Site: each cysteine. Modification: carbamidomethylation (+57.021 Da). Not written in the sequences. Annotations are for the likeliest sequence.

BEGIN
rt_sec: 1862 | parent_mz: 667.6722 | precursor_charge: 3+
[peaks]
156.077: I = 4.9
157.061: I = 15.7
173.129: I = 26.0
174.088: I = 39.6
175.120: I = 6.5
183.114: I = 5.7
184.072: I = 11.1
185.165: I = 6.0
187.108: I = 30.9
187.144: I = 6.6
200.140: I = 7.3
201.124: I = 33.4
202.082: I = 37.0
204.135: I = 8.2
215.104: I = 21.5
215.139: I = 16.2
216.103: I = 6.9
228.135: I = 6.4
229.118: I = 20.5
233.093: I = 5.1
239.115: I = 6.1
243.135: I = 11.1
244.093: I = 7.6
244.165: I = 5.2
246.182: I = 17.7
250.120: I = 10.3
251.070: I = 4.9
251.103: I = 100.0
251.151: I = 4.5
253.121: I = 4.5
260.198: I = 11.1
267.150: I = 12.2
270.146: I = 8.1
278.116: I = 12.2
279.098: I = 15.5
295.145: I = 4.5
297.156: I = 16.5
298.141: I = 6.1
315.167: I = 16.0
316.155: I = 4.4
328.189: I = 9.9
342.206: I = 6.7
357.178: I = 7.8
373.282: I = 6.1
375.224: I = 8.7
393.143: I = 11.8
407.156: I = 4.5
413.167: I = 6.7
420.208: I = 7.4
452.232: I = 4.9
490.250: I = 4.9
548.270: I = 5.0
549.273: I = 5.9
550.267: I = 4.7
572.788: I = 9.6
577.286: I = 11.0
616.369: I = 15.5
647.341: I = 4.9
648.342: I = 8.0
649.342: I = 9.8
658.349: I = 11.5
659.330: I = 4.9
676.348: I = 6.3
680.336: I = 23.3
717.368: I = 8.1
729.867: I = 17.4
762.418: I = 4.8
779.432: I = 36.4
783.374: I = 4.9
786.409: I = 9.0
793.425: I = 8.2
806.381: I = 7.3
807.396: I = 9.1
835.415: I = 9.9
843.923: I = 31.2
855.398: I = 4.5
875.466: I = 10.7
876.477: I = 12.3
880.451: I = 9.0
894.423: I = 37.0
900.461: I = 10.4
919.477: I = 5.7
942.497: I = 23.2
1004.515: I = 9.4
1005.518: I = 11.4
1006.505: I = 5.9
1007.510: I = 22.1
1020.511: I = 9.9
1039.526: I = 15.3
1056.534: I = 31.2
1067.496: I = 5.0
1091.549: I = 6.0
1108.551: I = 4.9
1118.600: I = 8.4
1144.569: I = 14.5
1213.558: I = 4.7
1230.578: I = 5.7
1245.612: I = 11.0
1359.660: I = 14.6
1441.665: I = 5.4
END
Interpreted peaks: 246.182 y2, 375.224 y3, 490.250 y4, 577.286 y5, 676.348 y6, 807.396 y7, 894.423 y8, 1007.510 y9, 1144.569 y10, 572.788 y10(2+), 1245.612 y11, 1359.660 y12, 680.336 y12(2+), 729.867 y13(2+), 786.409 y14(2+), 843.923 y15(2+), 900.461 y16(2+), 202.082 b2, 315.167 b3, 659.330 y6-17, 835.415 y15-17(2+), 184.072 b2-18, 297.156 b3-18, 298.141 b3-17, 413.167 b4-17, 174.088 a2, 328.189 int(DIV), 342.206 int(IDI)
Potential peptides:
  NSIDIVNTHISMVSDEVK: 0.99
Calculated monoisotopic mass: 1999.9885 Da; Share of listed intensity explained: 34%; Bonds covered: 15 of 17; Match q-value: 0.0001

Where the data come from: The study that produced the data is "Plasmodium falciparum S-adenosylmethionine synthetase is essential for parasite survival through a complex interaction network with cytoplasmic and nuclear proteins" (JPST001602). Sample details: organism: Plasmodium falciparum; strain: NF54; extract: streptavidin pull-down of biotinylated proteins; method: nanoLC-MS/MS Orbitrap Exploris 480 DDA positive mode. Proteins were proteolysed with trypsin. Fragment ions were generated by HCD.